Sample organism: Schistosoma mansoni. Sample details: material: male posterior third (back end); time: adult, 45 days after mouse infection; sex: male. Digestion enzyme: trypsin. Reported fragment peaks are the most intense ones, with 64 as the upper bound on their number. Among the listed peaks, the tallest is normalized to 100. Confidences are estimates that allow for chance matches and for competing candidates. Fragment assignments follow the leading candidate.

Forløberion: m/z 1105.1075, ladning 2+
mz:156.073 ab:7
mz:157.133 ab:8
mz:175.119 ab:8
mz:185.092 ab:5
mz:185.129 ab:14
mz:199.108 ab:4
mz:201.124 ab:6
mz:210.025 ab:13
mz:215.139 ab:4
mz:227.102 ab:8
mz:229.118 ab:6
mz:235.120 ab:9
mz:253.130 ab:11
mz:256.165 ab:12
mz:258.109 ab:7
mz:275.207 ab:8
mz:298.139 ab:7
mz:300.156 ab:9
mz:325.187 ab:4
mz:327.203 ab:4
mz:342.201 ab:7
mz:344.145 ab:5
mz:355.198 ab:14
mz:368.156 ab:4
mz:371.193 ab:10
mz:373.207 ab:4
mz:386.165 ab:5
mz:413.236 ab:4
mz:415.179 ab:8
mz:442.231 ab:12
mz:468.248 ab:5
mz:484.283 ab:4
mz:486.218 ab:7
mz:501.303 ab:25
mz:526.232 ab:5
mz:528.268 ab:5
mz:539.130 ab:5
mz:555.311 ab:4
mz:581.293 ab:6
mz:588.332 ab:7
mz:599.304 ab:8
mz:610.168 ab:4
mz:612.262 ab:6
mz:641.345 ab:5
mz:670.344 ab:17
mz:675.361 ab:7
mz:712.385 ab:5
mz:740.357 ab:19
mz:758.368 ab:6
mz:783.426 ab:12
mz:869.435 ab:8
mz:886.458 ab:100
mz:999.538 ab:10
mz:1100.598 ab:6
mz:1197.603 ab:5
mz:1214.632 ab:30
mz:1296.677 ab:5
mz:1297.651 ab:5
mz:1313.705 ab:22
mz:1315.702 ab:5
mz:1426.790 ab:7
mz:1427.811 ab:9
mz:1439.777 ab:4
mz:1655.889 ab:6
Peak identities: 886.458 y8 | 1214.632 y11 | 501.303 y4 | 1313.705 y12 | 670.344 b7 | 185.129 b2 | 355.198 internal PEK | 783.426 b8 | 256.165 b3 | 442.231 b5 | 371.193 internal LAAD | 999.538 y9 | 300.156 internal ADL | 599.304 y11-NH3++ | 227.102 internal PE | 415.179 internal ADLD | 275.207 y2 | 869.435 y8-NH3 | 157.133 a2 | 258.109 internal AAD | 1426.790 y13 | 588.332 y5 | 675.361 y6 | 342.201 internal LDL | 201.124 internal DL-CO | 612.262 internal PNSSPE | 229.118 internal DL | 1100.598 y10 | 1296.677 y12-NH3 | 344.145 internal DLD | 386.165 internal PNSS | 185.092 internal SP | 1197.603 y11-NH3 | 199.108 internal PE-CO | 484.283 y4-NH3 | 555.311 b6 | 325.187 internal IPN | 215.139 internal TI | 327.203 b4
Ranked matches: {"ALAADLDLLVNTIPNSSPEKK": "99%"}
Elemental formula: C97H165N25O33
Theoretical neutral mass: 2208.2002 Da
Share of listed intensity explained: 73%
Cleavages seen: 16 of 20